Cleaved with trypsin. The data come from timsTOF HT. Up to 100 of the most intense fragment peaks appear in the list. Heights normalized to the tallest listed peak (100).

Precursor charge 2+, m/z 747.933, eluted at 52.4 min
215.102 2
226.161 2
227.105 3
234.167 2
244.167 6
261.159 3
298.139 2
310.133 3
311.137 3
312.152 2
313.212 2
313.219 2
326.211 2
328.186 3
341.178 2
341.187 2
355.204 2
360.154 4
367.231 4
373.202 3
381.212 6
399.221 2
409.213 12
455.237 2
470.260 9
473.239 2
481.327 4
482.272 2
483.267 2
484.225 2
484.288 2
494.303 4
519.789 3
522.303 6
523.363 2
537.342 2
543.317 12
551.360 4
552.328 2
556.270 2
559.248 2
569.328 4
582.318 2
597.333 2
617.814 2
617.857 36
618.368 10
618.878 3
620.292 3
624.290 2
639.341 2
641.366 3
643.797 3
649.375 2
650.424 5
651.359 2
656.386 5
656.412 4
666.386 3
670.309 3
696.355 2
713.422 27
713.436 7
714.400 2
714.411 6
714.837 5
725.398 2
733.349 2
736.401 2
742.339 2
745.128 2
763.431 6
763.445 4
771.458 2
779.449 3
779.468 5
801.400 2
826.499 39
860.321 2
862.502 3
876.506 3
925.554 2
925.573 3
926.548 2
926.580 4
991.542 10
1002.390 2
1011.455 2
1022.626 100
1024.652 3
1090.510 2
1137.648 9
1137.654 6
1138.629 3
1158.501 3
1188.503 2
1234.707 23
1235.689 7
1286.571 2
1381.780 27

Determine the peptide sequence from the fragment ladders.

Taking the precursor at m/z 747.933 with its charge of 2+, we get a neutral mass of 1493.851 Da.

y ions in order from the C-terminus, measured from water plus a proton (19.018):
y2 244.167: +225.149 = perhaps K + P (order unknown)
y3 373.202: +129.035 = E
y5 543.317: +170.115 = perhaps A + V, or G + L/I (order unknown)
y6 656.386: +113.069 = L/I
y7 713.422: +57.036 = G
y8 826.499: +113.077 = L/I
y9 925.573: +99.074 = V
y10 1022.626: +97.053 = P
y11 1137.654: +115.028 = D
y12 1234.707: +97.053 = P
y13 1381.780: +147.073 = F
Intact peptide (MH+) less the final y ion: 113.08 = L/I

For the b series, read from the N-terminus and start from a proton (1.007):
b2 261.159: +260.152 = perhaps F + L/I (order unknown)
b4 473.239: +212.080 = perhaps D + P (order unknown)

These steps get as far as LFPDPVLGL<gap 170.115>E<gap 225.149>, leaving the gaps open. Mass does not tell L from I, so L stands for either.

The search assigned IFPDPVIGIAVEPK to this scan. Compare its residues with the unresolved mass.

170.115 = AV (calculated 170.106)
225.149 = PK (calculated 225.148)
The whole peptide comes to 1493.849 Da, against 1493.851 measured.

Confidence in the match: high, 99%
Peak assignments:
  227.11 internal-EP
  244.17 y2
  261.16 b2
  355.20 y3-H2O
  360.15 internal-FPD
  367.23 internal-PVIG
  373.20 y3
  455.24 b4-H2O
  473.24 b4
  543.32 y5
  551.36 internal-PVIGIA
  569.33 y11^2
  617.86 y12^2
  651.36 b6-H2O
  656.39 y6
  713.42 y7
  826.50 y8
  925.57 y9
  1022.63 y10
  1137.65 y11
  1234.71 y12
  1381.78 y13